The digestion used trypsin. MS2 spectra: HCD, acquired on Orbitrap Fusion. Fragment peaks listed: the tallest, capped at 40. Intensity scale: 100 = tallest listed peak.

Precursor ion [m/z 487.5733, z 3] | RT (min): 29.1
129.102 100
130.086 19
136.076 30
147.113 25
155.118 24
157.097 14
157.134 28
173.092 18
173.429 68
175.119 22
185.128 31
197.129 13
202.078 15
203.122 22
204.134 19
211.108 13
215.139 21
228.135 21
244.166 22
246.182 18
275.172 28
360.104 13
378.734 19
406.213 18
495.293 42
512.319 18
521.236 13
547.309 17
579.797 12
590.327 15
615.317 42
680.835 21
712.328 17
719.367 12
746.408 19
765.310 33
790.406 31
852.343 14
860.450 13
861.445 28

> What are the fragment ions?
147.11 is y1 | 204.13 is y2 | 275.17 is y3 | 406.21 is y4 | 521.24 is y5 | 765.31 is y7 | 852.34 is y8 | 512.32 is b5 | 129.10 is y1-18 | 130.09 is y1-17 | 495.29 is b5-17 | 360.10 is internal-DED

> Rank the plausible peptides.
KVLGNPSDEDMAGK (99%)

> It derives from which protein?
Myosin, light polypeptide 3-1 (LOC100194642, B5DGT1, Salmo salar), residues 92 to 105.